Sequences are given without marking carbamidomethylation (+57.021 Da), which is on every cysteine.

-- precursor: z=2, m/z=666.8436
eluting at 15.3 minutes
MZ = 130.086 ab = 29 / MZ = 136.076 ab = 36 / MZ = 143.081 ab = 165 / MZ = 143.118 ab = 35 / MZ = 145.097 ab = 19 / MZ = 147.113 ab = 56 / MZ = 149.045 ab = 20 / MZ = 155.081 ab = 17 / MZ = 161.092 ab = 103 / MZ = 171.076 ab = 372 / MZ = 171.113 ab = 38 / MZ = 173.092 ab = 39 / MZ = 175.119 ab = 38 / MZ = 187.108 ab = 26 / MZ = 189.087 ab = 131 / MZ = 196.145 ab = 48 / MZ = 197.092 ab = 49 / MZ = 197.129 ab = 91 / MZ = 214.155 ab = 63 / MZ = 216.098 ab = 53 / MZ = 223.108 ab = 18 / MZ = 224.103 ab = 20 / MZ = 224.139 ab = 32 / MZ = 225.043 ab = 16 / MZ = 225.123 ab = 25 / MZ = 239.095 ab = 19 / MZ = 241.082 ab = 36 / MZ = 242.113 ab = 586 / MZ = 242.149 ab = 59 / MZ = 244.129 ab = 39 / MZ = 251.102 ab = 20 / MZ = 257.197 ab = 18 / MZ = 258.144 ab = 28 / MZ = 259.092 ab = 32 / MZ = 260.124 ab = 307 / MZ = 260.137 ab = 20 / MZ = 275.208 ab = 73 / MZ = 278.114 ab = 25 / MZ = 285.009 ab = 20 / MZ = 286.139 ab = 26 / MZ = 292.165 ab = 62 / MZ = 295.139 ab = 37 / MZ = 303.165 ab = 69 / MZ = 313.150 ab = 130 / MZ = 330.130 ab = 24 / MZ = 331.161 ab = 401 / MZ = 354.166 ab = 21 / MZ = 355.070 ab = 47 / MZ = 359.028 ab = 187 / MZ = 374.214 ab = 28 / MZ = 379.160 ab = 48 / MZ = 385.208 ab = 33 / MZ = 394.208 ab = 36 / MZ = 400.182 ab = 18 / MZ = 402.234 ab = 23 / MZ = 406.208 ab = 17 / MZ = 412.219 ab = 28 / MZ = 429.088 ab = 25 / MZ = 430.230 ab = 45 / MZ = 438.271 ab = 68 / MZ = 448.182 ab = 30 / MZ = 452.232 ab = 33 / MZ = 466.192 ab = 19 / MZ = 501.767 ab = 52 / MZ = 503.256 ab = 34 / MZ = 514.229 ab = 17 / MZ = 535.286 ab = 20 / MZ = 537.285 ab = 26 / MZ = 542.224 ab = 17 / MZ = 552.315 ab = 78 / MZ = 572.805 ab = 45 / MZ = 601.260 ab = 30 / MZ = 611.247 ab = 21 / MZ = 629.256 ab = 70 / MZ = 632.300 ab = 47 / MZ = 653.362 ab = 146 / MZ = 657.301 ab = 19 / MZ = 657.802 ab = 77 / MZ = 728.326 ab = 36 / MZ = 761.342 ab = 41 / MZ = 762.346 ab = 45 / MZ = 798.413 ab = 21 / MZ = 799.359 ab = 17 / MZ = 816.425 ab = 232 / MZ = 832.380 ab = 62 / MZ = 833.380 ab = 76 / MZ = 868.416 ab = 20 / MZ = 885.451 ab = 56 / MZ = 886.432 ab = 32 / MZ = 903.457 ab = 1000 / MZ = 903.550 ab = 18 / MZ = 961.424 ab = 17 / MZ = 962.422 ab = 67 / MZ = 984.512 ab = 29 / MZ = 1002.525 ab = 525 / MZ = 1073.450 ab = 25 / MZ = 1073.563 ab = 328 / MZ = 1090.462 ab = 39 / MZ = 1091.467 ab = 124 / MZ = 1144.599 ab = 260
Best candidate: STAAVSYTNYKK
Est. probability: 99%
Elemental formula: C59H93N15O20
Theoretical neutral mass: 1331.6721 Da
Error: +0.4 ppm
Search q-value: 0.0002
Protein: Disks large-associated protein 2 (Dlgap2, Q8BJ42)
Position in protein: 604-615
Species: Mus musculus
Precursor neutral mass: 1331.673 Da
Stretches of unproven order: S1-T2
Interpreted peaks:
y1	147.113
y2	275.208
y3	438.271
y4	552.315
y5	653.362
y6	816.425
y7	903.457
y7^2	452.232
y8	1002.525
y8^2	501.767
y9	1073.563
y9^2	537.285
y10	1144.599
y10^2	572.805
b2	189.087
b3	260.124
b4	331.161
b5	430.230
y1-NH3	130.086
y2-H2O	257.197
y4-NH3	535.286
y6-H2O	798.413
y7-H2O	885.451
y7-NH3	886.432
y8-H2O	984.512
b2-H2O	171.076
b3-H2O	242.113
b4-H2O	313.150
b5-H2O	412.219
a2	161.092
a4	303.165
a5	402.234
AA internal	143.081
AV-CO internal	143.118
TA-CO internal	145.097
TA-H2O internal	155.081
AV internal	171.113
TA internal	173.092
VS internal	187.108
TN internal	216.098
SY-CO internal	223.108
AAV internal	242.149
TAA internal	244.129
SY internal	251.102
AVS internal	258.144
NY internal	278.114
YK internal	292.165
YTN internal	379.160
NYK internal	406.208
SYTN internal	466.192
YTNY internal	542.224
immonium Y	136.076

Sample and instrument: The sample analysed here came from Mus musculus. Sample details: genotype: PSD95-GFP knock-in, Cre in vGAT inhibitory neurons; neuron type: inhibitory; extract: GFP nanobody pull-down of PSD95 complexes. Protease for the digest: trypsin. Fragmentation by HCD; spectra measured on LTQ.